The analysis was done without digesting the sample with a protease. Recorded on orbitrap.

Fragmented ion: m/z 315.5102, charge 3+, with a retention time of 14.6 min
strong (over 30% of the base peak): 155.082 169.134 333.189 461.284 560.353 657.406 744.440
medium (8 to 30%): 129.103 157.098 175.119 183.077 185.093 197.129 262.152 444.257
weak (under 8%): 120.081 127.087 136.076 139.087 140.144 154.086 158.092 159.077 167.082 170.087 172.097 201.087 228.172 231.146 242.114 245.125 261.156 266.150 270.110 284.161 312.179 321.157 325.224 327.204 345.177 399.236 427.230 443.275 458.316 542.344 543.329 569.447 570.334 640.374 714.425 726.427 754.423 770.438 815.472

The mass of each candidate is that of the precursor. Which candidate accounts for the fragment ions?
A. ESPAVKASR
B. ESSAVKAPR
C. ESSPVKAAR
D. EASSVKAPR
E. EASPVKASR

(E)

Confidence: 99%
Identified fragments: 157.10 [internal SP-28]; 158.09 [y1-17]; 159.08 [internal AS]; 167.08 [internal SP-18]; 169.13 [internal PV-28]; 175.12 [y1]; 183.08 [b2-18]; 185.09 [internal SP]; 197.13 [internal PV]; 201.09 [b2]; 228.17 [internal VK]; 231.15 [y4(2+)]; 245.13 [y2-17]; 262.15 [y2]; 266.15 [internal SPV-18]; 270.11 [b3-18]; 284.16 [internal SPV]; 325.22 [internal PVK]; 333.19 [y3]; 399.24 [y8-18(2+)]; 443.28 [y4-18]; 444.26 [y4-17]; 461.28 [y4]; 542.34 [y5-18]; 543.33 [y5-17]; 560.35 [y5]; 640.37 [y6-17]; 657.41 [y6]; 726.43 [y7-18]; 744.44 [y7]; 815.47 [y8]